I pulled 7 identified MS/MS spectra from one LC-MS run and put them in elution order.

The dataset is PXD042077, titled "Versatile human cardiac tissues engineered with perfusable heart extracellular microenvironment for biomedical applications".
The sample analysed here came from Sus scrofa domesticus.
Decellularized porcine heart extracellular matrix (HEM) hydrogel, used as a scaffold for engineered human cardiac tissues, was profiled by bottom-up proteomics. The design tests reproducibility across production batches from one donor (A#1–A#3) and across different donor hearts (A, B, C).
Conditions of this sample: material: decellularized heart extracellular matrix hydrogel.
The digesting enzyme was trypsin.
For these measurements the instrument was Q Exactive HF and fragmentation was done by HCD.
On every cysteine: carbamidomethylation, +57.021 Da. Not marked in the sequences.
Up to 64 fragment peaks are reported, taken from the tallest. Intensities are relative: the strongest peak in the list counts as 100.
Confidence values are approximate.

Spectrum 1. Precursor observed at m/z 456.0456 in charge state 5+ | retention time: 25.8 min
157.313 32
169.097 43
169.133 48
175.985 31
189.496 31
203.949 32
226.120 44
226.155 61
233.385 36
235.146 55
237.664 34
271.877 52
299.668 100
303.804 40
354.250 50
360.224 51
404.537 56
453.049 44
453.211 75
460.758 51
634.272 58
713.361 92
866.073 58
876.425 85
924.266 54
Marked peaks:
y3 +VNK	360.224
y5(2+) +TH	299.668
y6 +D	713.361
y7 +Y	876.425
b2 +AP	169.097
PKK internal	354.250
DTHV internal	453.211
Candidate sequences:
1) APPKKPDNKEPVVYDTHVNK (90%)
Calculated mass: 2275.1961 Da
Backbone bonds with an ion: 5 of 19

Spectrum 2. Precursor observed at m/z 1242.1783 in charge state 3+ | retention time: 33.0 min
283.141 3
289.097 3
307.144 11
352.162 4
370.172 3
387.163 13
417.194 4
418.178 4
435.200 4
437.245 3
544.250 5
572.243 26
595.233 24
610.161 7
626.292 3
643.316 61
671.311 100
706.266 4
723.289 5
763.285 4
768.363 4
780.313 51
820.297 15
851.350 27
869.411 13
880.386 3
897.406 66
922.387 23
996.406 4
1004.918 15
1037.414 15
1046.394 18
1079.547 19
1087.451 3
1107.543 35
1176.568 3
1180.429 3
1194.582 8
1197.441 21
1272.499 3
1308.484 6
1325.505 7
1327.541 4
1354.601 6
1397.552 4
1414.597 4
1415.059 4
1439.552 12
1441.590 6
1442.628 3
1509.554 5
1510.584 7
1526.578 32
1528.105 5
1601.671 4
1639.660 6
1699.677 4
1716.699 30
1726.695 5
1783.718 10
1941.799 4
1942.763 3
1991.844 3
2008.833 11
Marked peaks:
y2 +CK	307.144
y3 +Q	435.200
y4 +C	595.233
y5 +Q	723.289
y6 +G	780.313
y7 +A	851.350
y8 +A	922.387
y9 +D	1037.414
y10 +C	1197.441
y11 +Q	1325.505
y12 +N	1439.552
y13 +S	1526.578
y14 +I	1639.660
y15 +S	1726.695
y16 +G	1783.718
y18 +PQ	2008.833
y18(2+)	1004.918
b3 +RDD	387.163
b5 +GQ	572.243
b6 +V	671.311
b7 +P	768.363
b8 +E	897.406
b10 +PI	1107.543
b11 +S	1194.582
b12 +C	1354.601
b14 +SC	1601.671
b15 +D	1716.699
b17 +PQ	1941.799
y3-H2O	417.194
y3-NH3	418.178
y5-NH3	706.266
y6-NH3	763.285
y11-NH3	1308.484
y13-NH3	1509.554
y18-NH3(2+)	996.406
b8-NH3	880.386
b11-H2O	1176.568
b15-NH3	1699.677
a5	544.250
a6	643.316
a8	869.411
a10	1079.547
PQG internal	283.141
QC internal	289.097
PQGS internal	370.172
Candidate sequences:
1) RDDGQVPEPISCSCDPQGSISNQCDAAGQCQCK (99%)
Calculated mass: 3723.5076 Da
Backbone bonds with an ion: 25 of 32

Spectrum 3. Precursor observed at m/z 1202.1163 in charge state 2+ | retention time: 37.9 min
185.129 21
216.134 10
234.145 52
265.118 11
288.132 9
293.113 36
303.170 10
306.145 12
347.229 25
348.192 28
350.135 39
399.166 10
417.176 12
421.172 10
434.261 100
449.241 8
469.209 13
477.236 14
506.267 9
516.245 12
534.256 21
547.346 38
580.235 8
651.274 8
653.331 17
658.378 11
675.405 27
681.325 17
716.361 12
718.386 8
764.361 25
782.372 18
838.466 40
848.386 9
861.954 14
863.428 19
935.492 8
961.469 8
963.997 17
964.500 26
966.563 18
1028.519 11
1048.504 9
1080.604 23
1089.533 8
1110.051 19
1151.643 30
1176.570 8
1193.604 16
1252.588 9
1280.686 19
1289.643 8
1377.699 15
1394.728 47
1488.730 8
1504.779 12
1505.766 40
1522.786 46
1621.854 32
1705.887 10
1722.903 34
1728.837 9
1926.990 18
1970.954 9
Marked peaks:
y2 +SK	234.145
y3 +L	347.229
y4 +S	434.261
y5 +I	547.346
y6 +Q	675.405
y7 +Y	838.466
y8 +K	966.563
y9 +N	1080.604
y10 +A	1151.643
y11 +E	1280.686
y12 +N	1394.728
y13 +Q	1522.786
y14 +V	1621.854
y15 +T	1722.903
y15(2+)	861.954
y16(2+) +F	935.492
y17 +G	1926.990
y17(2+)	963.997
y18(2+) +E	1028.519
y19(2+) +Y	1110.051
b2 +AI	185.129
b3 +Y	348.192
b4 +E	477.236
b5 +G	534.256
b6 +F	681.325
b7 +T	782.372
b11	1252.588
b15	1728.837
y2-H2O	216.134
y6-NH3	658.378
y12-NH3	1377.699
y13-H2O	1504.779
y13-NH3	1505.766
y15-NH3	1705.887
b5-H2O	516.245
b7-H2O	764.361
b8-H2O	863.428
a4	449.241
a6	653.331
p-NH3(2+)	1193.604
YE-CO internal	265.118
GFT-H2O internal	288.132
YE internal	293.113
GFT internal	306.145
YEG internal	350.135
y17(2+) M+1	964.500
Candidate sequences:
1) AIYEGFTVQNEANKYQISLSK (99%)
Calculated mass: 2402.2118 Da
Backbone bonds with an ion: 18 of 20

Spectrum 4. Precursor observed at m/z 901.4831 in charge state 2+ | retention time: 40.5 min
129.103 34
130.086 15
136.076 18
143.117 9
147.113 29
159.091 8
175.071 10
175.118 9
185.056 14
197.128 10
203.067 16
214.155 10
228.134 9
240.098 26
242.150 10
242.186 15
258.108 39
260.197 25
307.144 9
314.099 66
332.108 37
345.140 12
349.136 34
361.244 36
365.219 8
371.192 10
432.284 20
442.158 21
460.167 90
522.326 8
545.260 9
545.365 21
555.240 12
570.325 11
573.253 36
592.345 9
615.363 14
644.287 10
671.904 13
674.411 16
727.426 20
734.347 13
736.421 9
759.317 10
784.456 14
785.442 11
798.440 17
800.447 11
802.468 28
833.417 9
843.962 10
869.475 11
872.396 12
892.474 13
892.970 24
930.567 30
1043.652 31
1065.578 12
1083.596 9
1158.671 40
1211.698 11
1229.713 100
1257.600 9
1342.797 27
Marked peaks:
y1 +K	147.113
y2 +L	260.197
y3 +T	361.244
y4 +A	432.284
y5 +L	545.365
y6 +E	674.411
y7 +Q	802.468
y8 +K	930.567
y9 +L	1043.652
y9(2+)	522.326
y10 +D	1158.671
y11 +A	1229.713
y11(2+)	615.363
y12 +I	1342.797
y12(2+)	671.904
y14(2+) +EQ	800.447
y15(2+) +S	843.962
b2 +DS	203.067
b3 +E	332.108
b4 +Q	460.167
b5 +I	573.253
b6 +A	644.287
b7 +D	759.317
b8 +L	872.396
b11 +KQE	1257.600
y1-H2O	129.103
y1-NH3	130.086
y2-H2O	242.186
y7-H2O	784.456
y7-NH3	785.442
y11-H2O	1211.698
y13-NH3(2+)	727.426
b2-H2O	185.056
b3-H2O	314.099
b4-H2O	442.158
b5-H2O	555.240
a2	175.071
a5	545.260
p-H2O(2+)	892.474
p-NH3(2+)	892.970
QI-CO internal	214.155
EQ-H2O internal	240.098
QI internal	242.150
EQ internal	258.108
SEQ internal	345.140
EQI internal	371.192
Candidate sequences:
1) DSEQIADLKQELATLK (99%)
Calculated mass: 1800.9469 Da
Backbone bonds with an ion: 15 of 15

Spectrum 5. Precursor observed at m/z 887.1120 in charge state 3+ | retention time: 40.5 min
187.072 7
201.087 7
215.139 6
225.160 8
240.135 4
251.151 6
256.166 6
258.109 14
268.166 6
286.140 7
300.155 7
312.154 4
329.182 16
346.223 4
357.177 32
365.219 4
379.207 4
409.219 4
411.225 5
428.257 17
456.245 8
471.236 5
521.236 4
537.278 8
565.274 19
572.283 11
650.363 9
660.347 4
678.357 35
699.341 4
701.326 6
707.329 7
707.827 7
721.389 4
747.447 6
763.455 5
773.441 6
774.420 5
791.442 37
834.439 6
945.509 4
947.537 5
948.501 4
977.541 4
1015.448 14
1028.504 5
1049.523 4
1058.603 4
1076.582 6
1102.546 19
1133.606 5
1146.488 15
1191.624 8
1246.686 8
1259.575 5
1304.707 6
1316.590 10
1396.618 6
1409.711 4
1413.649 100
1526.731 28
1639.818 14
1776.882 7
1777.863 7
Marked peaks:
y3 +SFR	409.219
y4 +Y	572.283
y5 +E	701.326
y8 +EGQ	1015.448
y9 +M	1146.488
y10 +L	1259.575
y11 +G	1316.590
y12 +P	1413.649
y12(2+)	707.329
y13 +L	1526.731
y14 +L	1639.818
y15 +H	1776.882
y19(2+)	1102.546
b3 +VAE	300.155
b4 +G	357.177
b5 +V	456.245
b11	1133.606
b12 +L	1246.686
y12-NH3	1396.618
a4	329.182
EG internal	187.072
AE internal	201.087
HL internal	251.151
QE internal	258.109
LPG internal	268.166
EGV internal	286.140
QHL internal	379.207
PTTQH internal	565.274
PTTQHL internal	678.357
y12(2+) M+1	707.827
Candidate sequences:
1) VAEGVPTTQHLLPGLMEGQEYSFR (99%)
Calculated mass: 2658.3112 Da
Backbone bonds with an ion: 14 of 23
Looks chimeric with: VSFHLDVTEPSVVFAK (2+), giving y3 365.219, b4 471.236, b9 1028.504, y11 1191.624, y12 1304.707

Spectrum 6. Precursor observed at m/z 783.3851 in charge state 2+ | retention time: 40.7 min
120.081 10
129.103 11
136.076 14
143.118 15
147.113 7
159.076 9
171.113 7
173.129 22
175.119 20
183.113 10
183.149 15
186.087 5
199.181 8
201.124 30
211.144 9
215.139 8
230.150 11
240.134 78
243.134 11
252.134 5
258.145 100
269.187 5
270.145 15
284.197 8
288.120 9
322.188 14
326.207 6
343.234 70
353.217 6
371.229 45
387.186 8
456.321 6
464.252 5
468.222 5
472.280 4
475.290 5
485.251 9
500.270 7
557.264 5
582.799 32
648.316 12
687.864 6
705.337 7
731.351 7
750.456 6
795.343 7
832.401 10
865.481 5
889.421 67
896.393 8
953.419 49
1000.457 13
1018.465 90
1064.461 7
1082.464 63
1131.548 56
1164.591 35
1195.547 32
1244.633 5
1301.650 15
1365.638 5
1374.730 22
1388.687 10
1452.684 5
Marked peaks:
y1 +R	175.119
y2 +F	322.188
y3 +Y	485.251
y4 +Y	648.316
y5 +M(+15.99)	795.343
y6 +T	896.393
y7 +G	953.419
y8 +E	1082.464
y9 +I	1195.547
y12 +SGL	1452.684
b2 +IS	201.124
b3 +G	258.145
b4 +L	371.229
y3-NH3	468.222
y5-CH4SO	731.351
y6-CH4SO	832.401
y7-CH4SO	889.421
y8-CH4SO	1018.465
y9-CH4SO	1131.548
y10-CH4SO	1244.633
y11-CH4SO	1301.650
y12-CH4SO	1388.687
b2-H2O	183.113
b3-H2O	240.134
b4-H2O	353.217
a2	173.129
a3	230.150
a4	343.234
GL-CO internal	143.118
GT internal	159.076
GL internal	171.113
IE-CO internal	215.139
IE internal	243.134
GLI internal	284.197
EGT internal	288.120
imm(F)	120.081
imm(Y)	136.076
Candidate sequences:
1) ISGLIEGTM(+15.99)YYFR (99%)
Calculated mass: 1564.7596 Da
Backbone bonds with an ion: 12 of 12

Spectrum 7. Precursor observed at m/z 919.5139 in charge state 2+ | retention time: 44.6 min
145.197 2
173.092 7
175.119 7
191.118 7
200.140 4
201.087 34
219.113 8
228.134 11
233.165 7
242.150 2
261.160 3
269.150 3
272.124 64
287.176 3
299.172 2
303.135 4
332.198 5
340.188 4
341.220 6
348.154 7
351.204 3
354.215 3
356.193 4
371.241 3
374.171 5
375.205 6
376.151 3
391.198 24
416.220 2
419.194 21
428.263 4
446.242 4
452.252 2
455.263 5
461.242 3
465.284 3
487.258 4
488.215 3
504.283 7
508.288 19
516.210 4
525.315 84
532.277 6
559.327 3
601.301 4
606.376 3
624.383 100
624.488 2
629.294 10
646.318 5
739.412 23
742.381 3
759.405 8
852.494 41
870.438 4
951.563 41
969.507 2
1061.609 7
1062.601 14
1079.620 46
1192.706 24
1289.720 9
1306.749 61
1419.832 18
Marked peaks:
y1 +R	175.119
y3 +PV	371.241
y4 +G	428.263
y5 +P	525.315
y6 +V	624.383
y7 +D	739.412
y8 +I	852.494
y9 +V	951.563
y10 +Q	1079.620
y11 +L	1192.706
y12 +N	1306.749
y13 +I	1419.832
b2 +AE	201.087
b3 +A	272.124
b4 +F	419.194
b5 +I	532.277
b6 +N	646.318
b7 +L	759.405
y3-NH3	354.215
y5-NH3	508.288
y10-H2O	1061.609
y10-NH3	1062.601
y12-NH3	1289.720
b6-NH3	629.294
b7-NH3	742.381
b8-NH3	870.438
b9-NH3	969.507
a2	173.092
a4	391.198
a5	504.283
AF-CO internal	191.118
IN-CO internal	200.140
AF internal	219.113
IN internal	228.134
FI-CO internal	233.165
LQ internal	242.150
FI internal	261.160
AFI internal	332.198
INL internal	341.220
EAF internal	348.154
VPGP internal	351.204
NLQ internal	356.193
FIN internal	375.205
AFIN internal	446.242
NLQV internal	455.263
EAFI internal	461.242
Candidate sequences:
1) AEAFINLQVIDVPGPVR (99%)
Calculated mass: 1837.0098 Da
Backbone bonds with an ion: 14 of 16